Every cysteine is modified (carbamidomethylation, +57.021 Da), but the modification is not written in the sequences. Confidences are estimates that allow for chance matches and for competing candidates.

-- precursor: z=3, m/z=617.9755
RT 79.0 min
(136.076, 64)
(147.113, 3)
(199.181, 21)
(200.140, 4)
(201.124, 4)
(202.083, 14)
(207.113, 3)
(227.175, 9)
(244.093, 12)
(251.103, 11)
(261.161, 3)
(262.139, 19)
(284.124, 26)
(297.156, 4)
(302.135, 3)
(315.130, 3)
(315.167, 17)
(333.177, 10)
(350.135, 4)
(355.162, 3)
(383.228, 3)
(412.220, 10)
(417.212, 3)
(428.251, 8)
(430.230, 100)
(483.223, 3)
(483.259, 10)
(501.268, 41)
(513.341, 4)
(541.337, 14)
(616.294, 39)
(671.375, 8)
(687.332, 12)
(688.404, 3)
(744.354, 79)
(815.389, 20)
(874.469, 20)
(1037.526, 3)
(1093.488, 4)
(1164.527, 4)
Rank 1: LLSNLFAN[+0.9840]YAGADAPADK
Certainty: 99%
Could also be: n/a
PTMs: deamidation on N8
Elemental formula: C83H126N20O28
Calculated mass: 1850.9050 Da
Error: -0.2 ppm
Share of listed intensity explained: 95%
Bond coverage: 15 of 17
Source protein: Myosin-7 (Myh7, Q91Z83)
Residues the ladder does not order: S3-N4
Peak labels:
136.08  imm Y
147.11  y1
199.18  a2
201.12  int. LS
202.08  int. SN
227.18  b2
244.09  int. GAD
261.16  int. LF
262.14  y2
284.12  int. DAP
315.13  int. AGAD
315.17  y3-H2O
333.18  y3
350.14  int. AN[+0.9840]Y
355.16  int. ADAP
412.22  y4-H2O
428.25  b4
430.23  y4
483.26  y5-H2O
501.27  y5
513.34  a5
541.34  b5
616.29  y6
671.38  b6-NH3
687.33  y7
688.40  b6
744.35  y8
815.39  y9
874.47  b8
1037.53  b9
1093.49  y11
1164.53  y12

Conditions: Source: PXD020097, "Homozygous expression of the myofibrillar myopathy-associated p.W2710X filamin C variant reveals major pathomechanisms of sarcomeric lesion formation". Sample origin: Mus musculus. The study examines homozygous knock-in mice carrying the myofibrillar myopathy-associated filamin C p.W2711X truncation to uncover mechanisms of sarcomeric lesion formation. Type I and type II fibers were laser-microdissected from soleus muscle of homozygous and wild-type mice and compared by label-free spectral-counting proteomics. The sample: material: soleus muscle fiber sarcoplasm, laser-microdissected; extract: tryptic digest. Cleavage enzyme: trypsin. MS used: Q Exactive.